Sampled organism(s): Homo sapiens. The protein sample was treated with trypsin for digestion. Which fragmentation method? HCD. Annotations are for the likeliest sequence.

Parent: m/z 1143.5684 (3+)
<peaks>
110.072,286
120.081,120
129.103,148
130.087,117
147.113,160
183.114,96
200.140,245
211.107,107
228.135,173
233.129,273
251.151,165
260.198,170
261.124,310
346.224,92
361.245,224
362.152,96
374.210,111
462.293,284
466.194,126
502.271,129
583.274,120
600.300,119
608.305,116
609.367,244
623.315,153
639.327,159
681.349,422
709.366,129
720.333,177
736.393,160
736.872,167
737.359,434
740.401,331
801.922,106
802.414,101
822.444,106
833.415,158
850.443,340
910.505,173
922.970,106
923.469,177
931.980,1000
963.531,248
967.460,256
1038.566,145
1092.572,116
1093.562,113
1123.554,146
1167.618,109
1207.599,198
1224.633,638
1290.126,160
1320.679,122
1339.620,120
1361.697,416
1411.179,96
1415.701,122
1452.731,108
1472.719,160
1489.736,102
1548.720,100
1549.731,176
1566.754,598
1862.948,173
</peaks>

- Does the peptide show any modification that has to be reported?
  None to report.

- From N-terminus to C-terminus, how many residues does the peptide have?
  Residues: 30.

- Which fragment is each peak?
  147.113 [y1 +K], 260.198 [y2 +L], 361.245 [y3 +T], 462.293 [y4 +T], 609.367 [y5 +F], 740.401 [y6 +M], 910.505 [y8 +GI], 1038.566 [y9 +Q], 1167.618 [y10 +E], 1224.633 [y11 +G], 1361.697 [y12 +H], 681.349 [y12^2], 1489.736 [y13 +Q], 801.922 [y14^2 +L], 1862.948 [y16 +PY], 931.980 [y16^2], 1290.126 [y22^2], 228.135 [b2 +NL], 600.300 [b6], 737.359 [b7 +H], 850.443 [b8 +L], 963.531 [b9 +I], 1092.572 [b10 +E], 1207.599 [b11 +D], 1320.679 [b12 +L], 1566.754 [b14 +MD], 129.103 [y1-H2O], 130.087 [y1-NH3], 1472.719 [y13-NH3], 736.872 [y13-NH3^2], 922.970 [y16-H2O^2], 923.469 [y16-NH3^2], 211.107 [b2-NH3], 583.274 [b6-NH3], 720.333 [b7-NH3], 833.415 [b8-NH3], 1549.731 [b14-NH3], 200.140 [a2], 709.366 [a7], 822.444 [a8], 233.129 [internal-PY-CO], 251.151 [internal-HL], 261.124 [internal-PY], 374.210 [internal-PYL], 502.271 [internal-PYLQ], 639.327 [internal-PYLQH], 110.072 [immonium H], 120.081 [immonium F]

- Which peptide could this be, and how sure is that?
    NLGSEVHLIEDLMDPYLQHGEQGIMFTTLK 0.99

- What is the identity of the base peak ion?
  It is y16^2 at m/z 931.980: the last 16 residues (PYLQHGEQGIMFTTLK), charge 2+.

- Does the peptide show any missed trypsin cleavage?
  It has none.

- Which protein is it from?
  Alsin (ALS2, Q96Q42), residues 1616 to 1645.

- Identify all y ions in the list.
  y1, y2, y3, y4, y5, y6, y8, y9, y10, y11, y12, y13, y14, y16 and y22.